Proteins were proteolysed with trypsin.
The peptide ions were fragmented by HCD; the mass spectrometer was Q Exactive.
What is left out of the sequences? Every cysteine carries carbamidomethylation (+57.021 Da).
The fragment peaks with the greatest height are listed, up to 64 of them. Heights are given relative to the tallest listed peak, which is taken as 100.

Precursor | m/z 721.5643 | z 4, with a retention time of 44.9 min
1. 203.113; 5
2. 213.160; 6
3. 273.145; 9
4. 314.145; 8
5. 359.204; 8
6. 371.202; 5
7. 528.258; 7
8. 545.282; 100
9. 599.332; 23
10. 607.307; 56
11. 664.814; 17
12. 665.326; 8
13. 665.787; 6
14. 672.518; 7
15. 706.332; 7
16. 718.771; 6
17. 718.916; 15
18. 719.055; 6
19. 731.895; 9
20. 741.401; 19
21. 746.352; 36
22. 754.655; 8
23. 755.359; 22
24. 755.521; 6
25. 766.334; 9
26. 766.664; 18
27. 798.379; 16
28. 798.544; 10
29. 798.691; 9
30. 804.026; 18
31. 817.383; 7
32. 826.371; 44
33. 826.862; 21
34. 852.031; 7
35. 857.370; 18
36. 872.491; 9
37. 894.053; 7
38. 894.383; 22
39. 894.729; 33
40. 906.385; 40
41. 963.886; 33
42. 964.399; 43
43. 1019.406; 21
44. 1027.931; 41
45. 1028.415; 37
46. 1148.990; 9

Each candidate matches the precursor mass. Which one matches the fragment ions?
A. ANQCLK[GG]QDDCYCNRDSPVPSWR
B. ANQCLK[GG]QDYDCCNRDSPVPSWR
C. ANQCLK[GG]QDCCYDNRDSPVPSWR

C: ANQCLK[GG]QDCCYDNRDSPVPSWR. Matching b and y ions: 14 for A, 14 for B and 17 for C.

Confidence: confident, 99%
Fragment assignments: y4 545.282 | y4++ 273.145 | y6 +PV 741.401 | y6++ 371.202 | y10++ 607.307 | y11++ +D 664.814 | y12++ +Y 746.352 | y13++ +C 826.371 | y14++ +C 906.385 | y15++ +D 963.886 | y16++ +Q 1027.931 | y17++ +K[GG] 1148.990 | y17+++ 766.334 | y18+++ +L 804.026 | y19+++ +C 857.370 | b3 +ANQ 314.145 | b15++ 1028.415 | y4-NH3 528.258 | b15-H2O++ 1019.406 | y17+++ isotope 766.664